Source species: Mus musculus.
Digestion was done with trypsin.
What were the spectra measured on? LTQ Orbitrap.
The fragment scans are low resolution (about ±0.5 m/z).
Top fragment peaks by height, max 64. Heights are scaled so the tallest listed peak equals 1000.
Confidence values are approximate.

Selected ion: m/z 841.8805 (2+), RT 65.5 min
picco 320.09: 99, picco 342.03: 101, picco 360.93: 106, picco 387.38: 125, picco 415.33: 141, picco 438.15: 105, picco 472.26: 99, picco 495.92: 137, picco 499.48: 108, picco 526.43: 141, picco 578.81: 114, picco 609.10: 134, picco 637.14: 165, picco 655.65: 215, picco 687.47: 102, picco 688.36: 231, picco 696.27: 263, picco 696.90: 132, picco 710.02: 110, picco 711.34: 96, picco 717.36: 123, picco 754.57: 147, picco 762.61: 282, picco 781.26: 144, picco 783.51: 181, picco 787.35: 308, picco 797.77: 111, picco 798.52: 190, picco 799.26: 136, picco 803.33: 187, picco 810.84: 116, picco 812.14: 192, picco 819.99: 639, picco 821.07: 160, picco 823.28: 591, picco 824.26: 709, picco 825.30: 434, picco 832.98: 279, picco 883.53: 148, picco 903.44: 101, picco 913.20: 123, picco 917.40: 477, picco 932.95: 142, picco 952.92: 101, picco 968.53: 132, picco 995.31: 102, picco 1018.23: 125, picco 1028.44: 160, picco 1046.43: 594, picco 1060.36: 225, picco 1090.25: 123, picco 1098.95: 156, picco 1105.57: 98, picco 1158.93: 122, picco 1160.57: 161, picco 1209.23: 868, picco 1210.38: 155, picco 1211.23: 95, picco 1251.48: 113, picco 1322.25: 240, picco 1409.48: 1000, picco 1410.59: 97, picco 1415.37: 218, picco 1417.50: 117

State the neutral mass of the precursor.
Neutral mass: 1681.746 Da; formula: (m/z − 1.00728) × 2.

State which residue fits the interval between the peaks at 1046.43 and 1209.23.
The difference is 162.80, which corresponds to tyrosine (Y), residue mass 163.06.

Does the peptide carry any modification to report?
The answer is yes: carbamidomethylation on C2, carbamidomethylation on C9 and a heavy SILAC label on K13.

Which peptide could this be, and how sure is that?
LC[Carbamidomethyl]SLYENDC[Carbamidomethyl]IFDK[Label:13C(6)]
How sure: 99%

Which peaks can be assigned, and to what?
* 360.93 = b3
* 415.33 = y3
* 609.10 = a5
* 637.14 = b5
* 688.36 = y5
* 803.33 = y6
* 832.98 = p-18^2
* 917.40 = y7
* 995.31 = b8
* 1046.43 = y8
* 1209.23 = y9
* 1210.38 = y9+i
* 1409.48 = y11
* 1410.59 = y11+i
* 1415.37 = b11